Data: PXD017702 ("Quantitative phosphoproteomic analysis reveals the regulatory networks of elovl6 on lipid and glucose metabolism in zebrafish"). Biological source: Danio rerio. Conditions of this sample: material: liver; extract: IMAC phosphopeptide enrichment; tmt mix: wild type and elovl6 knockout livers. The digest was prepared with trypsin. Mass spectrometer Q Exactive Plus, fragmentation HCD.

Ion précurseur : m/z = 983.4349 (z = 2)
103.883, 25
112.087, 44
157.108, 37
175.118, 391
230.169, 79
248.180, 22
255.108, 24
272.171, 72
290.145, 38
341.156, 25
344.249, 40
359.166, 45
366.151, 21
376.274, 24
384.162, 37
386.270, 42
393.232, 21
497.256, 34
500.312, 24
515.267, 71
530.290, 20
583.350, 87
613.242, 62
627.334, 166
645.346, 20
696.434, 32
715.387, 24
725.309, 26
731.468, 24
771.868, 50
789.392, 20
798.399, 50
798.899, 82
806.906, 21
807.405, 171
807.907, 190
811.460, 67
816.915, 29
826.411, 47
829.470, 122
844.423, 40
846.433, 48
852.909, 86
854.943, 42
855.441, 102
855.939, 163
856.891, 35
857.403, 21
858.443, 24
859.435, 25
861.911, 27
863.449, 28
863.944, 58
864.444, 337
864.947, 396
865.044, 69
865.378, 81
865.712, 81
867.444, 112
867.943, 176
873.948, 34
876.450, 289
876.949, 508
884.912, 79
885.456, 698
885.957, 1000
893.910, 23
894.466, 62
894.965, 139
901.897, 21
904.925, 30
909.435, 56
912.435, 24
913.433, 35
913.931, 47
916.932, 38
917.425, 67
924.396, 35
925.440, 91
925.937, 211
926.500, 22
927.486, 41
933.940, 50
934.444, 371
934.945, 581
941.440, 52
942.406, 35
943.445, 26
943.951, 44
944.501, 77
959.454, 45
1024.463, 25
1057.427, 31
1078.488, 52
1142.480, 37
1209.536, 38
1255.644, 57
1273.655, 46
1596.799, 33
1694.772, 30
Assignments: Imm-R-NH3 at 112.087, y1-H2O at 157.108, y1 at 175.118, intact tag at 230.169, y2 at 290.145, y3-H3PO4 at 359.166, b1 at 386.270, b2 at 500.312, y4-H3PO4 at 515.267, b3-H3PO4 at 583.350, y4 at 613.242, b4-H3PO4 at 696.434, b5-H3PO4 at 811.460, y7-H3PO4 at 844.423, b5 at 909.435, y7-H2O at 924.396, precursor-H3PO4^2 at 934.444, precursor-H3PO4^2 iso1 at 934.945, y7 at 942.406, y8-H3PO4 at 959.454, b6 at 1024.463, y8 at 1057.427, b9-H3PO4 at 1255.644
Putative IDs: {"[TMT6plex]-RNT[Phospho]LDDTLDRS[Phospho]DR": "99%"}
PTMs: a TMT 6/10/11-plex tag on the N-terminus, phosphorylation on T3 and phosphorylation on S11
Elemental formula: C69[13C]4H127N24[15N]O34P2
Precursor mass error: -0.2 ppm
Bond coverage: 7 of 12
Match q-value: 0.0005
Protein: Catenin delta-1 isoform X1 (ctnnd1, A0A8M9Q686)
Protein's organism: Danio rerio
Order taken from the database: T3-D5, T7-D9, R10-S11